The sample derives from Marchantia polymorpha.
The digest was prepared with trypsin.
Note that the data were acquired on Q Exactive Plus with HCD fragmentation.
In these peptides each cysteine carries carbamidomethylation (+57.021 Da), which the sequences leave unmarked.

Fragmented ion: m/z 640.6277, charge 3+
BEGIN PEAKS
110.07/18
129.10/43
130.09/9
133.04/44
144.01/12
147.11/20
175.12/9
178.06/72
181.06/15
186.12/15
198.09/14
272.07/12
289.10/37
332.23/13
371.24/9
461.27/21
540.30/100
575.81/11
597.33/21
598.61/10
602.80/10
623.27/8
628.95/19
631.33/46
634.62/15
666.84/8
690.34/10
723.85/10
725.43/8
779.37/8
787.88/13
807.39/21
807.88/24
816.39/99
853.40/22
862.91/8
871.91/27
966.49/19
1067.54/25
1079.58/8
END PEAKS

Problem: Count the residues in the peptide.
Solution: A total of 18 residues.

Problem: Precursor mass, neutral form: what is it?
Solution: The value is 1918.861 Da, the product of (m/z − 1.00728) and 3.

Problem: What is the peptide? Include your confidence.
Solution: CQGGANAGHTIYNDEGKK
Estimated confidence: near certain

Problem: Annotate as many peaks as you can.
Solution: 110.07 [immonium H], 129.10 [y1-H2O], 130.09 [y1-NH3], 133.04 [a1], 147.11 [y1], 186.12 [int GK], 272.07 [b2-NH3], 289.10 [b2], 332.23 [y3], 461.27 [y4], 602.80 [y10^2], 634.62 [precursor-H2O^3], 666.84 [y12^2], 690.34 [y6], 723.85 [y13^2], 779.37 [y15-NH3^2], 787.88 [y15^2], 807.39 [y16-H2O^2], 807.88 [y16-NH3^2], 816.39 [y16^2], 853.40 [y7], 871.91 [y17-NH3^2], 966.49 [y8], 1067.54 [y9]